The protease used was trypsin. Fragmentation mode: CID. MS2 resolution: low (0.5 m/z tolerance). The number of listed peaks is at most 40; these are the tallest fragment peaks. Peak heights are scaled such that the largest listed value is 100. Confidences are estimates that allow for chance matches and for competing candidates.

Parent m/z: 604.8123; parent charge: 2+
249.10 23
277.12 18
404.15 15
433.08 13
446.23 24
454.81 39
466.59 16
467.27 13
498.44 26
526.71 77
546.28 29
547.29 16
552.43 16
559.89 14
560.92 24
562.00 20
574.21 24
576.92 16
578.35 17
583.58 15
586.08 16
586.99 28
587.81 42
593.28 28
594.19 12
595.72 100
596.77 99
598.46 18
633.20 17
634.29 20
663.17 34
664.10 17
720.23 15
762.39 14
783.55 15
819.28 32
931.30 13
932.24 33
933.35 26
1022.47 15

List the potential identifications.
YLLGVTEEER (0.99)

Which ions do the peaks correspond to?
249.10 -> a2, 277.12 -> b2, 433.08 -> y3, 466.59 -> y8^2, 546.28 -> b5, 595.72 -> prec-18^2, 663.17 -> y5, 664.10 -> y5+i, 762.39 -> y6, 819.28 -> y7, 932.24 -> y8

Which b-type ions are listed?
b2 and b5.

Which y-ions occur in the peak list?
y3, y5, y6, y7 and y8.

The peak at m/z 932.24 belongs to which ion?
m/z: 932.24 | Ion: y8 | Description: the last 8 residues (LGVTEEER), charge 1+

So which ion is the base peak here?
The signal at m/z 595.72 is annotated prec-18^2: the whole peptide after loss of water.